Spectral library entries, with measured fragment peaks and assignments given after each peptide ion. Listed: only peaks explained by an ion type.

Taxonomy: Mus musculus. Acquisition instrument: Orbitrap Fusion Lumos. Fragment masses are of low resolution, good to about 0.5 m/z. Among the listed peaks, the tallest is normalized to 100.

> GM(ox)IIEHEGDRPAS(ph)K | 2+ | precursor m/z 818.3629
129.0:29.0 "y1-H2O",
205.1:96.5 "b2",
318.1:46.0 "b3",
384.1:34.3 "y4-H3PO4",
431.2:31.0 "b4",
707.5:29.1 "y12-H2O(2+)",
712.3:67.4 "y7-H3PO4",
713.4:29.7 "y7-H3PO4 M+1",
769.3:40.8 "precursor-H3PO4(2+)",
841.4:37.0 "y8-H3PO4",
978.4:58.8 "y9-H3PO4",
1107.4:100.0 "y10-H3PO4",
1220.5:56.4 "y11-H3PO4"
Certainty: 99%